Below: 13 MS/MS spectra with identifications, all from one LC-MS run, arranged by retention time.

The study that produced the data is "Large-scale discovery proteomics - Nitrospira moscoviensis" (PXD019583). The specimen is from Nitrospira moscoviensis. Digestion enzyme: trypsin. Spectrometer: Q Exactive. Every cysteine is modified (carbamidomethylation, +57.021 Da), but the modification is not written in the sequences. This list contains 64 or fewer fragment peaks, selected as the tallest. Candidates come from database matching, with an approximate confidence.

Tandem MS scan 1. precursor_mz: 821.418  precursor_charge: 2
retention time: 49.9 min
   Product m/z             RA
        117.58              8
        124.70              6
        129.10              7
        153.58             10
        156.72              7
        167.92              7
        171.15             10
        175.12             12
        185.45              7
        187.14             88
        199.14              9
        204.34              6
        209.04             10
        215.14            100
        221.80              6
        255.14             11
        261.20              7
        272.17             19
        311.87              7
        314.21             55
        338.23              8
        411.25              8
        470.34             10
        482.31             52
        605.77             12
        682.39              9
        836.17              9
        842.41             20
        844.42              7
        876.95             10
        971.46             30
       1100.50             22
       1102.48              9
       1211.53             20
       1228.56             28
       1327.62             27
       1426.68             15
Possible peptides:
#1 TIVVQEECAEPLPR via the M+1 peak [0.99]
Molecular formula: C70H117N19O24S
Cleavages seen: 10 of 13
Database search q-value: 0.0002
Precursor neutral mass: 1640.821 Da (M+1 peak)
Peak identities:
| m/z | ion |
|---|---|
| 215.14 | b2 |
| 187.14 | a2 |
| 314.21 | b3 |
| 482.31 | y4 |
| 971.46 | y8 |
| 1228.56 | y10 |
| 1327.62 | y11 |
| 1100.50 | y9 |
| 842.41 | y7 |
| 1211.53 | y10-NH3 |
| 272.17 | y2 |
| 1426.68 | y12 |
| 175.12 | y1 |
| 605.77 | y10-H2O^2 |
| 255.14 | y2-NH3 |
| 171.15 | int(VV-CO) |
| 199.14 | int(VV) |
| 682.39 | y6 |

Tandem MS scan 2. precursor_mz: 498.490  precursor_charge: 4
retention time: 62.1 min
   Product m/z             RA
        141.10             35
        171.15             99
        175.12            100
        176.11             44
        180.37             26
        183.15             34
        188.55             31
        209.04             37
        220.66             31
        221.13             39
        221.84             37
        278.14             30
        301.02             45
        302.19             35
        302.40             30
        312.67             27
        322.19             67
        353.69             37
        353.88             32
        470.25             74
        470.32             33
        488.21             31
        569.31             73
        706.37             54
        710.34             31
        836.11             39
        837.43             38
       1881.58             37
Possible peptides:
#1 VVFTNGCFDLMHVGHTR via the M+1 peak [0.90]
Molecular formula: C87H132N26O24S2
Cleavages seen: 4 of 16
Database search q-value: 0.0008
Precursor neutral mass: 1989.931 Da (M+1 peak)
Peak identities:
| m/z | ion |
|---|---|
| 175.12 | y1 |
| 171.15 | a2 |
| 470.25 | y4 |
| 569.31 | y5 |
| 706.37 | y6 |
| 353.69 | y6^2 |

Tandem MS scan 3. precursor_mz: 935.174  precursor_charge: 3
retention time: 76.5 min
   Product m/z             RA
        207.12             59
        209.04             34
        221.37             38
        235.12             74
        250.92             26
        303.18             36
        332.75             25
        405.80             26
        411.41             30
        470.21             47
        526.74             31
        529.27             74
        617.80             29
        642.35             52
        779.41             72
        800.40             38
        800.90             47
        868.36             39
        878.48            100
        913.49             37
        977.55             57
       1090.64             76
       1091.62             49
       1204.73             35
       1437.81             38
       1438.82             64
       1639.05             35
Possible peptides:
#1 ATSGHGYGHAILSLPHLLVVHLPEAGR via the M+1 peak [0.90]
Molecular formula: C127H200N38O34
Cleavages seen: 12 of 26
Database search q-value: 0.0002
Precursor neutral mass: 2802.500 Da (M+1 peak)
Peak identities:
| m/z | ion |
|---|---|
| 878.48 | y8 |
| 1090.64 | y10 |
| 235.12 | int(PH) |
| 529.27 | y5 |
| 779.41 | y7 |
| 1438.82 | y13 isotope |
| 207.12 | int(PH-CO) |
| 977.55 | y9 |
| 642.35 | y6 |
| 800.90 | b16^2 isotope |
| 470.21 | b10^2 |
| 868.36 | b9 |
| 1437.81 | y13 |
| 800.40 | b16^2 |
| 913.49 | b18^2 |
| 303.18 | y3 |
| 526.74 | b11^2 |
| 617.80 | b13-H2O^2 |

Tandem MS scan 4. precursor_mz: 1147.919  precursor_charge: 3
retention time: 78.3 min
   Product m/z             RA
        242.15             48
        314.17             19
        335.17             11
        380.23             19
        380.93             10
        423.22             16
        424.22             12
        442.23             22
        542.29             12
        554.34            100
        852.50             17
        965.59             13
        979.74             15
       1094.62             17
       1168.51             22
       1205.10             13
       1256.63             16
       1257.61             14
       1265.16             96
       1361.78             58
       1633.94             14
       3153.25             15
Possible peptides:
#1 AELQLVEEPPVEGESAGSQEPGIEIVAQPPGKR via the M+1 peak [0.90]
Molecular formula: C149H242N40O53
Cleavages seen: 8 of 32
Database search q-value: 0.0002
Precursor neutral mass: 3440.735 Da (M+1 peak)
Peak identities:
| m/z | ion |
|---|---|
| 554.34 | y5 |
| 1265.16 | y25^2 |
| 1361.78 | y13 |
| 242.15 | int(LQ) |
| 442.23 | b4 |
| 314.17 | b3 |
| 380.23 | int(PPGK) |
| 852.50 | y8 |
| 1094.62 | y10 |
| 1256.63 | y25-NH3^2 |
| 423.22 | int(EPPV) |
| 965.59 | y9 |
| 424.22 | b4-H2O |

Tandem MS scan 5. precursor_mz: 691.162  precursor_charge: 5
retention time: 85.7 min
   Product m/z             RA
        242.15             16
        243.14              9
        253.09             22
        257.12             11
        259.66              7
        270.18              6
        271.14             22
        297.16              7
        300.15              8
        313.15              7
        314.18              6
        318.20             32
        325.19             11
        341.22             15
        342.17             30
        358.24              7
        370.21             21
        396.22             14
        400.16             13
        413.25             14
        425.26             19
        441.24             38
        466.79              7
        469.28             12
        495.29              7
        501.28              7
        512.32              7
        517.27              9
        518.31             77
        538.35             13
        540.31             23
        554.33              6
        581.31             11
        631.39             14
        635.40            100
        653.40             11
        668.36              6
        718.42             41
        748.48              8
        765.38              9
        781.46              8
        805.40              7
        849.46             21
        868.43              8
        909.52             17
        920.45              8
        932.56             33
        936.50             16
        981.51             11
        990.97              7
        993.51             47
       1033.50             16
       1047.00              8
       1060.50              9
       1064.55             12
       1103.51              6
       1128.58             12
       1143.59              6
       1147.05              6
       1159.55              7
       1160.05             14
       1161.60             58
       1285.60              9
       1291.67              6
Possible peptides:
#1 TVIAFQAHHIDPAFYDRFYPQPSLPLIHR via the M+2 peak [0.90]
Molecular formula: C164H237N43O40
Cleavages seen: 7 of 28
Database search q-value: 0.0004
Precursor neutral mass: 3450.774 Da (M+2 peak)
Peak identities:
| m/z | ion |
|---|---|
| 635.40 | y5 |
| 932.56 | y8 |
| 318.20 | y5^2 |
| 425.26 | y3 |
| 538.35 | y4 |
| 748.48 | y6 |
| 466.79 | y8^2 |
| 313.15 | int(QPS) |
| 1291.67 | y21^2 |
| 1147.05 | b19^2 |

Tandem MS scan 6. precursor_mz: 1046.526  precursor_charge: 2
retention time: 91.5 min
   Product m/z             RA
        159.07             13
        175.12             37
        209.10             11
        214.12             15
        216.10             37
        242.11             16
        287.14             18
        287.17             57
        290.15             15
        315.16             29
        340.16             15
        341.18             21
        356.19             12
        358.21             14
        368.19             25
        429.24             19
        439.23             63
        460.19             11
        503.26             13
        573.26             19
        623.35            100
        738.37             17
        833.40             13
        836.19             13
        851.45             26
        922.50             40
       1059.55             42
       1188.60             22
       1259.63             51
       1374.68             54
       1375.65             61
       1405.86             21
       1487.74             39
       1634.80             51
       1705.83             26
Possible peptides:
#1 TGGVAAFIDAEHALDLTYAR via the M+1 peak [0.99]
Molecular formula: C93H143N25O30
Cleavages seen: 15 of 19
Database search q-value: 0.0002
Precursor neutral mass: 2091.037 Da (M+1 peak)
Peak identities:
| m/z | ion |
|---|---|
| 623.35 | y5 |
| 439.23 | b6-H2O |
| 287.17 | a4 |
| 1374.68 | y12 |
| 1259.63 | y11 |
| 1634.80 | y14 |
| 1059.55 | y9 |
| 922.50 | y8 |
| 1487.74 | y13 |
| 216.10 | b3 |
| 175.12 | y1 |
| 315.16 | b4 |
| 851.45 | y7 |
| 1705.83 | y15 |
| 368.19 | b5-H2O |
| 1188.60 | y10 |
| 738.37 | y6 |
| 290.15 | int(AAF) |
| 214.12 | int(GGV) |
| 159.07 | b2 |
| 209.10 | int(HA) |

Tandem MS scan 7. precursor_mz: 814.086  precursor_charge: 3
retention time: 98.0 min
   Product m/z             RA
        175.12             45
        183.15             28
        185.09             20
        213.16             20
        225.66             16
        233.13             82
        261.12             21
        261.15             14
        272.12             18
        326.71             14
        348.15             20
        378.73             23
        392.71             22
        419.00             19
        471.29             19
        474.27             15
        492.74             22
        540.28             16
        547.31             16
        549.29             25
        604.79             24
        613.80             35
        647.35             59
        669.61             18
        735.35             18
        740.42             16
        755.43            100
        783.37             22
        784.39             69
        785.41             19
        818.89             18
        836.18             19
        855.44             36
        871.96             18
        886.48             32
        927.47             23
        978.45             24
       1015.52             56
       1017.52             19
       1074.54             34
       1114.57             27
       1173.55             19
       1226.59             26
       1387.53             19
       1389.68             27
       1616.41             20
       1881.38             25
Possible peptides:
#1 QQLDRDEVLEVVEMPLAEAVR via the M+1 peak [0.90]
Molecular formula: C104H175N29O36S
Cleavages seen: 7 of 20
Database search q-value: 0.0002
Precursor neutral mass: 2439.236 Da (M+1 peak)
Peak identities:
| m/z | ion |
|---|---|
| 755.43 | y7 |
| 1015.52 | y9 |
| 175.12 | y1 |
| 613.80 | b10^2 |
| 886.48 | y8 |
| 1114.57 | y10 |
| 1226.59 | b10 |
| 604.79 | b10-H2O^2 |
| 492.74 | b8^2 |
| 272.12 | int(AEA) |
| 540.28 | b9-H2O^2 |

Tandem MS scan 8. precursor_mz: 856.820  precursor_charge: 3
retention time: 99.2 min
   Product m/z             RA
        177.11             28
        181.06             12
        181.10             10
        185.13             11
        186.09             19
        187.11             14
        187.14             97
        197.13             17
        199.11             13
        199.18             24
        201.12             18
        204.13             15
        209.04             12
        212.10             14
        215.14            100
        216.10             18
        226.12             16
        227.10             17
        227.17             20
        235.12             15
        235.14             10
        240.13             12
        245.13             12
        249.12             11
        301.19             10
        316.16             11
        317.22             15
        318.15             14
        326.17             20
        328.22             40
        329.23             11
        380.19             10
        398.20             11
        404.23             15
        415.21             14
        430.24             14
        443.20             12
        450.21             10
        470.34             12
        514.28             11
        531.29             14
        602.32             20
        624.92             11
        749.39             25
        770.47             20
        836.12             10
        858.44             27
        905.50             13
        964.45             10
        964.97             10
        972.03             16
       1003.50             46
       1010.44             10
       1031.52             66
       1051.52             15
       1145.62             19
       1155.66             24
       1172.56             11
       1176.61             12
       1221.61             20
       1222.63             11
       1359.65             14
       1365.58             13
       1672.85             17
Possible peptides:
#1 TILISVMLANNEIGTINPVKEIGK via the M+1 peak [0.90]
Molecular formula: C114H199N29O35S
Cleavages seen: 7 of 23
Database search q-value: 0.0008
Precursor neutral mass: 2567.438 Da (M+1 peak)
Peak identities:
| m/z | ion |
|---|---|
| 215.14 | b2 |
| 187.14 | a2 |
| 328.22 | b3 |
| 1155.66 | y11 |
| 770.47 | y7 |
| 197.13 | b2-H2O |
| 204.13 | y2 |
| 317.22 | y3 |
| 318.15 | int(SVM) |
| 187.11 | y2-NH3 |
| 905.50 | y17^2 |
| 316.16 | int(MLA) |

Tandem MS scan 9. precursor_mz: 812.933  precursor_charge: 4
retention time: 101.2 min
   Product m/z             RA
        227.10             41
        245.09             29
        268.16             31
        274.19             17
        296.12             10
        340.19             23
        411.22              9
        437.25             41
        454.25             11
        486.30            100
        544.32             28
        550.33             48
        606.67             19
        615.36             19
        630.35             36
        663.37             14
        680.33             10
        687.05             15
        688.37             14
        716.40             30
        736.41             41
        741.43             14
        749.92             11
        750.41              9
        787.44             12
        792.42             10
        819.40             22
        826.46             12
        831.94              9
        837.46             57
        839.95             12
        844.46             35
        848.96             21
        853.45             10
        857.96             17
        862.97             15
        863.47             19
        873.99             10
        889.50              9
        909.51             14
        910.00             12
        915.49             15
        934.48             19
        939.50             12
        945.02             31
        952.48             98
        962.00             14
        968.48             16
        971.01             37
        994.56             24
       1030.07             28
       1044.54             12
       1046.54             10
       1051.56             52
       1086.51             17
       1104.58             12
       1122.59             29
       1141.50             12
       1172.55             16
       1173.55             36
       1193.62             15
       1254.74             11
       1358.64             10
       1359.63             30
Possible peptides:
#1 ESPM[Oxidation]PAIHKPPISLSLPELAAVDTWLYVR via the M+2 peak [0.85]
#2 something else [0.15]
Molecular formula: C150H236N36O42S
Cleavages seen: 11 of 28
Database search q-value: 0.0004
Precursor neutral mass: 3247.703 Da (M+2 peak)
Peak identities:
| m/z | ion |
|---|---|
| 952.48 | y7 |
| 837.46 | y6 |
| 1051.56 | y8 |
| 550.33 | y4 |
| 736.41 | y5 |
| 437.25 | y3 |
| 971.01 | b18^2 |
| 1122.59 | y9 |
| 340.19 | int(LPE) |
| 848.96 | b16-H2O^2 |
| 934.48 | y7-H2O |
| 857.96 | b16^2 |
| 274.19 | y2 |
| 1193.62 | y10 |
| 962.00 | b18-H2O^2 |
| 1104.58 | y9-H2O |
| 792.42 | b15-H2O^2 |
| 296.12 | b3-H2O |
| 411.22 | int(PELA) |

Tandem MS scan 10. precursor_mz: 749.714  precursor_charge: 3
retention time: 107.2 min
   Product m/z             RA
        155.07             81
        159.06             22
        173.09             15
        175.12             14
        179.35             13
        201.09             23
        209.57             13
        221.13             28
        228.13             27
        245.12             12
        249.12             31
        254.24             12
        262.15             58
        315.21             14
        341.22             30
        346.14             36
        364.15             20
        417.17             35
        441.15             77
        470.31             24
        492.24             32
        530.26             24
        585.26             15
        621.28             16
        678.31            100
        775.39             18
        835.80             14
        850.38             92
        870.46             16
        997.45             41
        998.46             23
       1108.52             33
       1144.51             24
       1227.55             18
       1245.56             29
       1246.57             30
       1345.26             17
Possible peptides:
#1 EAYALLNLITFFTAGETESR via the M+1 peak [0.99]
Molecular formula: C102H156N24O33
Cleavages seen: 12 of 19
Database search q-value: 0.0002
Precursor neutral mass: 2246.120 Da (M+1 peak)
Peak identities:
| m/z | ion |
|---|---|
| 678.31 | y6 |
| 850.38 | y8 |
| 262.15 | y2 |
| 997.45 | y9 |
| 346.14 | b3-H2O |
| 417.17 | b4-H2O |
| 492.24 | y4 |
| 249.12 | int(TF) |
| 1246.57 | y11 isotope |
| 341.22 | int(LLN) |
| 1245.56 | y11 |
| 221.13 | int(TF-CO) |
| 228.13 | int(LN) |
| 1144.51 | y10 |
| 530.26 | b5-H2O |
| 201.09 | b2 |
| 364.15 | b3 |
| 1227.55 | y11-H2O |
| 775.39 | b7 |
| 870.46 | b8-H2O |
| 621.28 | y5 |
| 173.09 | a2 |
| 175.12 | y1 |
| 245.12 | y2-NH3 |

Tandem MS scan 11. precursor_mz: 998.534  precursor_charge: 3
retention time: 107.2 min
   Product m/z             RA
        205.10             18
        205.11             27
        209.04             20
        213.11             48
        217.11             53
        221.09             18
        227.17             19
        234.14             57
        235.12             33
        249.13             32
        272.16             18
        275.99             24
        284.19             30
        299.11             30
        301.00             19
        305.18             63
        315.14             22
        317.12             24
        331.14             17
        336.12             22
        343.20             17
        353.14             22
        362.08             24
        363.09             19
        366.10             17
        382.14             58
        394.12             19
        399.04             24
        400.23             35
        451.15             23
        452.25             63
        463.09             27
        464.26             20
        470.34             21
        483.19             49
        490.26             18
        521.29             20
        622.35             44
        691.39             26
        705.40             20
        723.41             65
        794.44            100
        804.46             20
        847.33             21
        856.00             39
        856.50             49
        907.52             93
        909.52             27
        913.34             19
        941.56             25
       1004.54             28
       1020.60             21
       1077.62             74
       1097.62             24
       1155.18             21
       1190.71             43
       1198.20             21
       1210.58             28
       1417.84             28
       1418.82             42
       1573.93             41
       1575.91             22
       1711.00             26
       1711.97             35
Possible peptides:
#1 FGYDDSLDVVGIHGVGGILGILATGLFASK via the M+2 peak [0.99]
Molecular formula: C138H215N33O41
Cleavages seen: 16 of 29
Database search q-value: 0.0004
Precursor neutral mass: 2992.580 Da (M+2 peak)
Peak identities:
| m/z | ion |
|---|---|
| 794.44 | y8 |
| 907.52 | y9 |
| 1077.62 | y11 |
| 723.41 | y7 |
| 452.25 | y4 |
| 305.18 | y3 |
| 234.14 | y2 |
| 856.50 | y18^2 isotope |
| 483.19 | b4 |
| 622.35 | y6 |
| 1190.71 | y12 |
| 1573.93 | y17 |
| 856.00 | y18^2 |
| 284.19 | int(GIL) |
| 1417.84 | y15 |
| 1711.00 | y18 |
| 1097.62 | y23^2 |
| 451.15 | int(GYDD) |
| 336.12 | int(GYD) |
| 1020.60 | y10 |
| 705.40 | y7-H2O |
| 394.12 | int(YDD) |
| 227.17 | int(IL) |
| 221.09 | int(GY) |
| 205.10 | b2 |
| 272.16 | int(TGL) |
| 343.20 | int(LATG) |

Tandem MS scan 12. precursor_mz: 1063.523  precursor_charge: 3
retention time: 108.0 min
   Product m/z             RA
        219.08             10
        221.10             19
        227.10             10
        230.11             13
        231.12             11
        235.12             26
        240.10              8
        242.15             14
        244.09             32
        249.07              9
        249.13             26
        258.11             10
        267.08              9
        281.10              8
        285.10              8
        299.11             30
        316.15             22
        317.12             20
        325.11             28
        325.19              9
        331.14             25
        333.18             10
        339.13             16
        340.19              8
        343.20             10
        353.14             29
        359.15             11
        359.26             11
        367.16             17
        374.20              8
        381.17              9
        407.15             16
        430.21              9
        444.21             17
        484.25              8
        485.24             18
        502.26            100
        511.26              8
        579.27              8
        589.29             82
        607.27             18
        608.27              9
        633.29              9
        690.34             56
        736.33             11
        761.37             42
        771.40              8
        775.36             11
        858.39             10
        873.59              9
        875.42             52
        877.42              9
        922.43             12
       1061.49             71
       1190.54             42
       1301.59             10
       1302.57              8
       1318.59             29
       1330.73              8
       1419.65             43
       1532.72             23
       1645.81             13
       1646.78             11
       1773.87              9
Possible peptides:
#1 SLDQYFSVASTTIQLLTQEWNATSPTER via the M+2 peak [0.99]
Molecular formula: C140H216N36O49
Cleavages seen: 15 of 27
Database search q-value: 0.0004
Precursor neutral mass: 3187.547 Da (M+2 peak)
Peak identities:
| m/z | ion |
|---|---|
| 502.26 | y4 |
| 589.29 | y5 |
| 1061.49 | y9 |
| 690.34 | y6 |
| 875.42 | y8 |
| 1419.65 | y12 |
| 761.37 | y7 |
| 1190.54 | y10 |
| 244.09 | int(DQ) |
| 1318.59 | y11 |
| 1532.72 | y13 |
| 316.15 | b3 |
| 485.24 | y4-NH3 |
| 607.27 | b5 |
| 444.21 | b4 |
| 407.15 | int(DQY) |
| 242.15 | int(IQ) |
| 1645.81 | y14 |
| 230.11 | int(TQ) |
| 922.43 | b8-H2O |
| 359.15 | int(TQE) |
| 736.33 | b6-H2O |
| 858.39 | y8-NH3 |
| 258.11 | int(QE) |
| 343.20 | int(TIQ) |
| 1773.87 | y15 |
| 325.19 | int(TIQ-H2O) |
| 579.27 | a5 |
| 484.25 | y4-H2O |
| 240.10 | int(QE-H2O) |

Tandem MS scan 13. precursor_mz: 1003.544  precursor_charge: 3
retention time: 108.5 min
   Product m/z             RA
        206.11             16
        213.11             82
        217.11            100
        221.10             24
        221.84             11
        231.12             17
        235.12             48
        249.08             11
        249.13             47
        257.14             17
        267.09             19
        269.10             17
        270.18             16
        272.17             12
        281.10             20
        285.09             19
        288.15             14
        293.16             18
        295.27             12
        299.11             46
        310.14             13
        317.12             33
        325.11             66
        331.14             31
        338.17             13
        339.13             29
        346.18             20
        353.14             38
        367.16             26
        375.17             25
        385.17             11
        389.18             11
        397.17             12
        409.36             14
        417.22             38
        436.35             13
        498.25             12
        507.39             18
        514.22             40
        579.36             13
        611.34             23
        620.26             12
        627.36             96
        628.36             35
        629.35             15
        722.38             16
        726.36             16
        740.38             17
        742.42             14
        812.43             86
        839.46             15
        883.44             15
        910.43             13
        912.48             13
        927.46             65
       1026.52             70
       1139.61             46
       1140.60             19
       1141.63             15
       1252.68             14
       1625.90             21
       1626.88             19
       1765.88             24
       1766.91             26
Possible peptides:
#1 STVLDLLMGLVVPTEGEILVDGQPIAGNR via the M+2 peak [0.90]
Molecular formula: C132H224N34O43S
Cleavages seen: 13 of 28
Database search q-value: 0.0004
Precursor neutral mass: 3007.610 Da (M+2 peak)
Peak identities:
| m/z | ion |
|---|---|
| 627.36 | y6 |
| 812.43 | y8 |
| 1026.52 | y10 |
| 927.46 | y9 |
| 1139.61 | y11 |
| 514.22 | int(PTEGE) |
| 417.22 | y4 |
| 1765.88 | y17 |
| 611.34 | b6-H2O |
| 1625.90 | b16 |
| 346.18 | y3 |
| 270.18 | int(GLV) |
| 629.35 | b6 |
| 742.42 | b7 |
| 1252.68 | y12 |
| 288.15 | b3 |
| 910.43 | y9-NH3 |
| 912.48 | b9-H2O |
| 498.25 | b5-H2O |
| 385.17 | int(PTEG) |